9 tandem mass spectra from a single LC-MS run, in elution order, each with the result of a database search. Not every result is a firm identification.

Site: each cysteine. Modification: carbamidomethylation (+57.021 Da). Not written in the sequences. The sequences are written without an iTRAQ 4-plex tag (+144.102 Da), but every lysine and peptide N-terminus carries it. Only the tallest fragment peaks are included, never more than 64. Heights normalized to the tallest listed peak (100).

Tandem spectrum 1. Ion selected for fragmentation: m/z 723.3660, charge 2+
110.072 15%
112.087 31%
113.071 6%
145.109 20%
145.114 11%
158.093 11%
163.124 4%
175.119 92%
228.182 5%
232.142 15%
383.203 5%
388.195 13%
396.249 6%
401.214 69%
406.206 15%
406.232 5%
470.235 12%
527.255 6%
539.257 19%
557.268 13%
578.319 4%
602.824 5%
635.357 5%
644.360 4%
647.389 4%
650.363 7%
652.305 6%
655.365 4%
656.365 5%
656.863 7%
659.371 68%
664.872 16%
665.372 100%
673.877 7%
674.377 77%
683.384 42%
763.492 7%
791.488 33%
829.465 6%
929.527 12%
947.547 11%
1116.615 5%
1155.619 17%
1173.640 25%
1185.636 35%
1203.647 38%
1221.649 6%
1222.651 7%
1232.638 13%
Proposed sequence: SSSLKSS[Phospho]PER
Estimated confidence: confident
Chemical formula: C51[13C]6H101N16[15N]2O23P | Calculated mass: 1444.7167 Da | Backbone bonds with an ion: 5 of 9 | From protein: Sorbin and SH3 domain-containing protein 1 (Sorbs1, Q62417)
Fragment annotation:
- immonium R-NH3, 112.087
- tag ion, 145.109
- y1-NH3, 158.093
- y1, 175.119
- b1, 232.142
- y3-H2O, 383.203
- b3-H2O, 388.195
- b5^2, 396.249
- y3, 401.214
- b3, 406.206
- y4-H3PO4, 470.235
- y5-H3PO4, 557.268
- parent-H3PO4^2, 674.377
- a5, 763.492
- b5, 791.488
- y6-H3PO4, 829.465
- b7-H3PO4, 947.547
- y9-H3PO4, 1116.615
- b9-H3PO4, 1173.640

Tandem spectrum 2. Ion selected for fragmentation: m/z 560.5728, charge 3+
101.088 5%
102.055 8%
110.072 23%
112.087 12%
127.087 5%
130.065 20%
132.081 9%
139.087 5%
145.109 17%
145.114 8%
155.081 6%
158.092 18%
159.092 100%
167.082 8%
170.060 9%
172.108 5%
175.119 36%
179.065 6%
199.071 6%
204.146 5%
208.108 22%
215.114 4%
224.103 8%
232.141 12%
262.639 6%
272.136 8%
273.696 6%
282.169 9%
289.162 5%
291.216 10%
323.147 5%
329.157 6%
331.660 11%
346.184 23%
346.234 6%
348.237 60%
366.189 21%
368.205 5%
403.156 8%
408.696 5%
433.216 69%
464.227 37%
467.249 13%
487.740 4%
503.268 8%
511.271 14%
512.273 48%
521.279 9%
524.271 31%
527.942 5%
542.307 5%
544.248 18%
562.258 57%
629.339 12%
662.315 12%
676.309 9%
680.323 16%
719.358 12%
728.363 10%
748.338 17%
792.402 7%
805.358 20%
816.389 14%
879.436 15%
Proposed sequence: HGQGSS[Phospho]PGWESGGGR
Estimated confidence: likely
Runners-up: HGQGS[Phospho]SPGWESGGGR (unlikely)
The doubt is over which residue is modified.
From protein: Regulator of G-protein signaling 12 (Rgs12, Q8CGE9)
Fragment annotation, taking the likeliest candidate:
- immonium E, 102.055
- immonium H, 110.072
- immonium R-NH3, 112.087
- internal-PG-CO, 127.087
- tag ion, 145.109
- internal-PG, 155.081
- y1-NH3, 158.092
- immonium W, 159.092
- y1, 175.119
- y5-H2O^2, 208.108
- y2-NH3, 215.114
- y2, 232.141
- b4^2, 262.639
- y3-NH3, 272.136
- b1, 282.169
- y3, 289.162
- y4-NH3, 329.157
- y4, 346.184
- y5, 433.216
- b3, 467.249
- b4, 524.271
- y6-H2O, 544.248
- y6, 562.258
- b6-H3PO4, 680.323
- y7, 748.338
- y8, 805.358

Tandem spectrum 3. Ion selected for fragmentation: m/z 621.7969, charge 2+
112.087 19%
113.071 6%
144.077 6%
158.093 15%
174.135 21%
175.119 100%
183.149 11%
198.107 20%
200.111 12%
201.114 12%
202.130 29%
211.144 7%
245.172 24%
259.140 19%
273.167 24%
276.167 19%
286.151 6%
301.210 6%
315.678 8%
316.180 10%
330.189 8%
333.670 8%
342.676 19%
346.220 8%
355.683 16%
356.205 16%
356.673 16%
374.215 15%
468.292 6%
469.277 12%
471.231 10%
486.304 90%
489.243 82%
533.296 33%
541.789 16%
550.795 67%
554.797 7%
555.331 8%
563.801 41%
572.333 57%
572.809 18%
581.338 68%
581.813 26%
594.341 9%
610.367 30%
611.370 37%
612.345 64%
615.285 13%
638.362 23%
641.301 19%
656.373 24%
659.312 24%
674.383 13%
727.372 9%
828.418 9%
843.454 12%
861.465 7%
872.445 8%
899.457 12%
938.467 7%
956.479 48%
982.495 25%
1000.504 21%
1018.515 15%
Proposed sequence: GATDTS[Phospho]PLTR
Estimated confidence: confident
Chemical formula: C45[13C]3H84N14[15N]O21P | Calculated mass: 1241.5775 Da | Backbone bonds with an ion: 7 of 9 | From protein: Kinesin-like protein KIF21B (Kif21b, Q9QXL1)
Fragment annotation:
- immonium R-NH3, 112.087
- y1-NH3, 158.093
- a1, 174.135
- y1, 175.119
- b1, 202.130
- a2, 245.172
- y2-NH3, 259.140
- b2, 273.167
- y2, 276.167
- a3, 346.220
- b3-H2O, 356.205
- b3, 374.215
- y4-H2O, 468.292
- y4-NH3, 469.277
- b4-H2O, 471.231
- y4, 486.304
- b4, 489.243
- y5-H3PO4, 555.331
- parent-H3PO4^2, 572.809
- y6-H3PO4, 656.373
- b6-H3PO4, 659.312
- y8-H3PO4, 872.445

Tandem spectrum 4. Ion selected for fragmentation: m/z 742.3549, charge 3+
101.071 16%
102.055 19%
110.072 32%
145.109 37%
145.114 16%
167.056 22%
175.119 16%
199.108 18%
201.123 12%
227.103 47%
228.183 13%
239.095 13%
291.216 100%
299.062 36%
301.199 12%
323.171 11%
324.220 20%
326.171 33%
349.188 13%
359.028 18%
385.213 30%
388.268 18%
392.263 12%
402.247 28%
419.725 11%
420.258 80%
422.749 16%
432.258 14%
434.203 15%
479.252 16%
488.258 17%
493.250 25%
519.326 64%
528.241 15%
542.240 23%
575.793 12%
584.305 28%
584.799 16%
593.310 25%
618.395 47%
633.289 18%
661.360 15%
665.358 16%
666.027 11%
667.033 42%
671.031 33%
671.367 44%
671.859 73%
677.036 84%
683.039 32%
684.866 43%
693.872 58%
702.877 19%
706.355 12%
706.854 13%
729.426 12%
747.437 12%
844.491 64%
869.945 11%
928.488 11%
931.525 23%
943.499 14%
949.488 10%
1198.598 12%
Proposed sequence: S[Phospho]SRRSS[Phospho]SELSPEVVEK
Estimated confidence: unlikely
Runners-up: SS[Phospho]RRSS[Phospho]SELSPEVVEK (unlikely); S[Phospho]S[Phospho]RRSSSELSPEVVEK (unlikely); SSRRS[Phospho]S[Phospho]SELSPEVVEK (unlikely)
The doubt is over which residue is modified.
Fragment annotation, taking the likeliest candidate:
- immonium E, 102.055
- tag ion, 145.109
- y1, 291.216
- internal-PEV, 326.171
- y2-H2O, 402.247
- y2, 420.258
- y6^2, 422.749
- b6-H3PO4^2, 434.203
- y3, 519.326
- b8-H3PO4^2, 542.240
- y4, 618.395
- y11-H3PO4^2, 665.358
- y5-H2O, 729.426
- y5, 747.437
- y6, 844.491
- y7, 931.525

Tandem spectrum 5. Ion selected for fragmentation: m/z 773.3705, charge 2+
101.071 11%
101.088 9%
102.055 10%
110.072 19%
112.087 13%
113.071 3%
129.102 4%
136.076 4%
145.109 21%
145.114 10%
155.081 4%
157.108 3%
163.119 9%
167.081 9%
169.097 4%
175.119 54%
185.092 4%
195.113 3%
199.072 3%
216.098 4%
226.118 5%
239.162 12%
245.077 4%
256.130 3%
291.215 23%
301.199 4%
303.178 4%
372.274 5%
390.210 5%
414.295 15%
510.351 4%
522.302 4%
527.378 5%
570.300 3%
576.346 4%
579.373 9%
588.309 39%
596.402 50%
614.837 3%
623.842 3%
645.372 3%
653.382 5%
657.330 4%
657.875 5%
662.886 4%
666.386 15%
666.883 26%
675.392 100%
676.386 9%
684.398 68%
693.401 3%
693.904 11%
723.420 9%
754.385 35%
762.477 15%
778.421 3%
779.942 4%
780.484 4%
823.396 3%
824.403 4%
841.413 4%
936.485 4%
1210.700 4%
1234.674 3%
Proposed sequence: LRLS[Phospho]PS[Phospho]PTSQR
Estimated confidence: probable
Runners-up: LRLS[Phospho]PSPT[Phospho]SQR (unlikely)
The doubt is over which residue is modified.
Chemical formula: C56[13C]3H106N19[15N]O24P2 | Calculated mass: 1544.7235 Da | Backbone bonds with an ion: 6 of 10 | From protein: Prelamin-A/C (Lmna, P48678)
Fragment annotation, taking the likeliest candidate:
- immonium Q, 101.071
- immonium R-NH3, 112.087
- tag ion, 145.109
- y1-H2O, 157.108
- y1, 175.119
- y2, 303.178
- y3, 390.210
- b2, 414.295
- b3-NH3, 510.351
- b3, 527.378
- y5-H2O, 570.300
- y5, 588.309
- b4-H3PO4, 596.402
- y6-H3PO4, 657.330
- y7-H3PO4, 754.385

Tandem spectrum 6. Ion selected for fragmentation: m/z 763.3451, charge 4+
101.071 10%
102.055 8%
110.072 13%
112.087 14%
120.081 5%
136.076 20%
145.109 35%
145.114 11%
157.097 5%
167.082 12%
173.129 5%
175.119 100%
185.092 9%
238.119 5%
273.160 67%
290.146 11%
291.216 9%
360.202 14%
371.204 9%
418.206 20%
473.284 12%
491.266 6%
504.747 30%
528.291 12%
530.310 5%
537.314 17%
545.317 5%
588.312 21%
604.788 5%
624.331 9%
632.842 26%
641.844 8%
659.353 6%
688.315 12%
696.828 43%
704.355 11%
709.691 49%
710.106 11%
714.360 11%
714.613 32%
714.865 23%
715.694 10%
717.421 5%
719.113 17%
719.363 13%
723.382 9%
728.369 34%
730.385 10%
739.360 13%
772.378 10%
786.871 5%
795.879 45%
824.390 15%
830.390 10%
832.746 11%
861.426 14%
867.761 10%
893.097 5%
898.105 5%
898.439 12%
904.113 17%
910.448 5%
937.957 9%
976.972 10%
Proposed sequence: QSLGES[Phospho]PRTLSPT[Phospho]PSAEGYQDVRDR
Estimated confidence: possible
Runners-up: QSLGES[Phospho]PRTLS[Phospho]PTPSAEGYQDVRDR (unlikely)
The doubt is over which residue is modified.
From protein: Actin-binding LIM protein 1 (Ablim1, Q8K4G5)
Fragment annotation, taking the likeliest candidate:
- immonium Q, 101.071
- immonium E, 102.055
- immonium R-NH3, 112.087
- immonium Y, 136.076
- tag ion, 145.109
- internal-SP-CO, 157.097
- internal-SP-H2O, 167.082
- y1, 175.119
- internal-SP, 185.092
- y4^2, 273.160
- y2, 290.146
- b2, 360.202
- internal-DVR, 371.204
- b3, 473.284
- b8-H3PO4^2, 491.266
- y8^2, 504.747
- y4-NH3, 528.291
- b4, 530.310
- y4, 545.317
- y10^2, 604.788
- b11-H3PO4^2, 641.844
- b5, 659.353
- y12-NH3^2, 688.315
- y12^2, 696.828
- b6-H3PO4, 728.369
- b12^2, 739.360
- y14-H3PO4^2, 786.871
- y15-H3PO4^2, 830.390

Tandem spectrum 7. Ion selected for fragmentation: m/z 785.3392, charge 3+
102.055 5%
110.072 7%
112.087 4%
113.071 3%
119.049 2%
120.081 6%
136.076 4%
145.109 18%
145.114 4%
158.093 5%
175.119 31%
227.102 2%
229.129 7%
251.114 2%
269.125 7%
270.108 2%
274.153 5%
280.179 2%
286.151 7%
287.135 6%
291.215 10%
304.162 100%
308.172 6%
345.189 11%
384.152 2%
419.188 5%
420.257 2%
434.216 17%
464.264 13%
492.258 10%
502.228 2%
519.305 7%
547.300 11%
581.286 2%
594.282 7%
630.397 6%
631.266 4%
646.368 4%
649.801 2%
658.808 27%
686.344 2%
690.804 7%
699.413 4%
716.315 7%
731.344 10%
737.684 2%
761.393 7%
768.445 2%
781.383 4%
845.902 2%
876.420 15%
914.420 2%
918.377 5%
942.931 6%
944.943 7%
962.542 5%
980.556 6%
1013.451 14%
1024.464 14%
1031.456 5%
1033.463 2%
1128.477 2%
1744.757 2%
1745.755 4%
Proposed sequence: YGS[Phospho]IVDDERLSAEEM[Oxidation]DER
Estimated confidence: confident
Chemical formula: C90[13C]3H149N25[15N]O41PS | Calculated mass: 2352.9903 Da | Backbone bonds with an ion: 5 of 17 | From protein: Ras GTPase-activating-like protein IQGAP2 (Iqgap2, Q3UQ44)
Fragment annotation:
- immonium E, 102.055
- immonium R-NH3, 112.087
- immonium Y, 136.076
- tag ion, 145.109
- y1-NH3, 158.093
- y1, 175.119
- a1, 280.179
- y2-H2O, 286.151
- y2-NH3, 287.135
- y2, 304.162
- b1, 308.172
- y3, 419.188
- b3-H3PO4, 434.216
- y4-CH4SO, 502.228
- b4-H3PO4, 547.300
- b9-H3PO4^2, 581.286
- y5-CH4SO, 631.266
- b5-H3PO4, 646.368
- y11-CH4SO^2, 658.808
- y11^2, 690.804
- b6-H3PO4, 761.393
- b13-H3PO4^2, 781.383
- b14-H3PO4^2, 845.902
- b7-H3PO4, 876.420
- y8-CH4SO, 918.377

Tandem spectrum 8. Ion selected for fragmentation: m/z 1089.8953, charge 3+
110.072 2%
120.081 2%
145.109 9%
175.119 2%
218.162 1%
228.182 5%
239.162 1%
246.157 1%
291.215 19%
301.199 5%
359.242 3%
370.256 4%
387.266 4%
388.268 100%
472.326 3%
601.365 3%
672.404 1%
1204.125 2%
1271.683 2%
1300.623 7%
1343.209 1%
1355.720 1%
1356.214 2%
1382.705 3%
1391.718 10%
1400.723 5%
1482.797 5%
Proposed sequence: TLLEAENSRLQT[Phospho]PGRSSQASLGFPDPK
Estimated confidence: possible
Runners-up: TLLEAENS[Phospho]RLQTPGRSSQASLGFPDPK (unlikely); TLLEAENSRLQTPGRSSQAS[Phospho]LGFPDPK (unlikely); TLLEAENSRLQTPGRSS[Phospho]QASLGFPDPK (unlikely)
The doubt is over which residue is modified.
Fragment annotation, taking the likeliest candidate:
- immonium F, 120.081
- tag ion, 145.109
- a1, 218.162
- b1, 246.157
- y1, 291.215
- b2, 359.242
- y2-H2O, 370.256
- y2, 388.268
- b3, 472.326
- b4, 601.365
- b5, 672.404
- b25-H3PO4^2, 1391.718
- b12-H3PO4, 1482.797

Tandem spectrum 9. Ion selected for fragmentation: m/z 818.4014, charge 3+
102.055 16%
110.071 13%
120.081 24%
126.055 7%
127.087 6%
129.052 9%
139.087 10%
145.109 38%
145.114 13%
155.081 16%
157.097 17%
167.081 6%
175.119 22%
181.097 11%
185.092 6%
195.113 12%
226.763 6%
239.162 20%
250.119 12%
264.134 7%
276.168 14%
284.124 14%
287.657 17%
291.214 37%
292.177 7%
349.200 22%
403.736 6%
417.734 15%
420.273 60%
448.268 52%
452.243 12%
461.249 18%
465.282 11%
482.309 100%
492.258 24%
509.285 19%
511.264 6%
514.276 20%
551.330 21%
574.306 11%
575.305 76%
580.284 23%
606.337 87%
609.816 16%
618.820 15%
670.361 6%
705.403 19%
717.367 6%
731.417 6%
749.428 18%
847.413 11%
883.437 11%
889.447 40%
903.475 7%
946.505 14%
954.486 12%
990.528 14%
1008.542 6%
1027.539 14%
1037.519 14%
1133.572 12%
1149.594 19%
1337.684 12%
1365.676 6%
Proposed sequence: TGRDLFSLDSEGPSPTS[Phospho]PPLR
Estimated confidence: confident
Chemical formula: C100[13C]3H166N28[15N]O38P | Calculated mass: 2452.1757 Da | Backbone bonds with an ion: 9 of 20 | From protein: PAXIP1-associated glutamate-rich protein 1A (Pagr1a, Q99L02)
Fragment annotation:
- immonium E, 102.055
- immonium F, 120.081
- tag ion, 145.109
- y1, 175.119
- y5-H3PO4^2, 276.168
- internal-EGP, 284.124
- b4^2, 287.657
- b6^2, 417.734
- b7-H2O^2, 452.243
- b7^2, 461.249
- y4-NH3, 465.282
- y4, 482.309
- y5-H3PO4, 551.330
- b4, 574.306
- b9^2, 575.305
- b10-H2O^2, 609.816
- b10^2, 618.820
- b5-NH3, 670.361
- y7-H3PO4, 749.428
- y7, 847.413
- b7-H2O, 903.475
- y10-H3PO4, 990.528
- b9, 1149.594
- a11, 1337.684
- b11, 1365.676

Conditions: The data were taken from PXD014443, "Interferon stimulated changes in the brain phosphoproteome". Sample from Mus musculus. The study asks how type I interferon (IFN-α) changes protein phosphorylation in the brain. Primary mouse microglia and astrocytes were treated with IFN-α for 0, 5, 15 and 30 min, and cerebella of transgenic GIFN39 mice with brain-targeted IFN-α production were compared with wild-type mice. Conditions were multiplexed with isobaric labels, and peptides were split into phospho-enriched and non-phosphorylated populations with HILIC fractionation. The sample: material: primary astrocytes; extract: singly phosphorylated peptides; fraction: 2. Protein digestion was performed with trypsin. Spectra were acquired on Q Exactive.